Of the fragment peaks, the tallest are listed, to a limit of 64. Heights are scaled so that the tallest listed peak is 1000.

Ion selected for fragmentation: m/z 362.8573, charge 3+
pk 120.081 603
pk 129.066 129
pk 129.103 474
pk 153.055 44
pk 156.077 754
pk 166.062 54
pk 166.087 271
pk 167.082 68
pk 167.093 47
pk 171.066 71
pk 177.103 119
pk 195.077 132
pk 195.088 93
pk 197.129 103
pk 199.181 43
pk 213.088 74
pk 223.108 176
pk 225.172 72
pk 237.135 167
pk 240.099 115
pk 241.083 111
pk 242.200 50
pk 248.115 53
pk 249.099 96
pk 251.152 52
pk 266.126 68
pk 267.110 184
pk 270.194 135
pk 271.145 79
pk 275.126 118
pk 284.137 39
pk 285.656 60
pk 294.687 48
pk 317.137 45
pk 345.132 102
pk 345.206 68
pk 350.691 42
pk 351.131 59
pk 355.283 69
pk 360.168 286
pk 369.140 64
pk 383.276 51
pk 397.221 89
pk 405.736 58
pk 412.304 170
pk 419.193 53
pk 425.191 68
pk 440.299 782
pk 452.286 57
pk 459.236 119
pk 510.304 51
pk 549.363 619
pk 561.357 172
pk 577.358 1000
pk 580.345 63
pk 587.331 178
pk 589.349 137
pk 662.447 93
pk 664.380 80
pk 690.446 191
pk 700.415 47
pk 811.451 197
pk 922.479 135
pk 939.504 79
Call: EEQLKVHGF
Posterior probability: 99%
Mods: none
Molecular formula: C49H75N13O15
Monoisotopic mass: 1085.5506 Da
Intensity explained: 22%
Bond coverage: 6 of 8
Protein match: Eukaryotic translation initiation factor 1b (EIF1B, O60739)
Protein positions: 105-113
Species: Homo sapiens
Neutral mass: 1085.550 Da
Identified fragments: 120.081: imm. F; 166.087: y1; 223.108: y2; 241.083: b2-H2O; 285.656: y5-NH3^2; 360.168: y3; 369.140: b3-H2O; 459.236: y4; 587.331: y5; 700.415: y6; 811.451: y7-NH3; 939.504: y8-H2O
Likely co-fragmented peptide: RLLGHLLQH [z=3] - 156.077: y1; 270.194: b2; 284.137: y2; 383.276: b3; 397.221: y3; 440.299: b4; 510.304: y4; 577.358: b5; 690.446: b6

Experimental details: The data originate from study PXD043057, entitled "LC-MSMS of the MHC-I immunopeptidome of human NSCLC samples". The biological material was derived from Homo sapiens. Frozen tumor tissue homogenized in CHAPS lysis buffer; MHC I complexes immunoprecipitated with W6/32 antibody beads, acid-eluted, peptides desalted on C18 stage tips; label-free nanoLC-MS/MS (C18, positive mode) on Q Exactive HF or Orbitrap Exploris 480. Conditions of this sample: material: lung tumor tissue; clinical group: non-small cell lung carcinoma; extract: MHC class I immunoprecipitation (W6/32), eluted peptides. The samples were not digested with a protease.